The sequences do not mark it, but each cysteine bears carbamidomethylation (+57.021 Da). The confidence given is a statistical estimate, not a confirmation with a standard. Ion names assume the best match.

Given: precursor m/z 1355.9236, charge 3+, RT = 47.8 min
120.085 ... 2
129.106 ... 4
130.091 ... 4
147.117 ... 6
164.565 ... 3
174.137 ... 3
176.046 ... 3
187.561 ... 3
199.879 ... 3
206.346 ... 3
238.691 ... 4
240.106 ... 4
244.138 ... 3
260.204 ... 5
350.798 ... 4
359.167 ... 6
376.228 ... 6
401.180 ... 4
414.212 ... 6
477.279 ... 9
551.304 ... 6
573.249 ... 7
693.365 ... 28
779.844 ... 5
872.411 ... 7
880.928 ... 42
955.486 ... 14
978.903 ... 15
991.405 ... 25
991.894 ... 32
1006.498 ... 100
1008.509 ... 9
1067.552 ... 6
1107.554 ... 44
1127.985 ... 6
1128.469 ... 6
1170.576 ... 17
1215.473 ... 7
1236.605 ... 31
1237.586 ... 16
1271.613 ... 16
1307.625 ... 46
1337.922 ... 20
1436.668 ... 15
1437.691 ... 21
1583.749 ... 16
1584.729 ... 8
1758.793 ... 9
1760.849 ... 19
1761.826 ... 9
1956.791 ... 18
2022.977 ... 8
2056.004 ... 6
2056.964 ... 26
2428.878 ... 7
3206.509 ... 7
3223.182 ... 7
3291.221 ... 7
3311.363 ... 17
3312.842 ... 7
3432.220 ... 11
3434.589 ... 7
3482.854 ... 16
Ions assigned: no ion series assigned
Peptide candidates:
1. EQFEKYQEQHSVMCKICEQFEAETPTDSETTQK (low)
Observed mass: 4064.749 Da

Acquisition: Origin (species): Homo sapiens. Precursors were fragmented using HCD.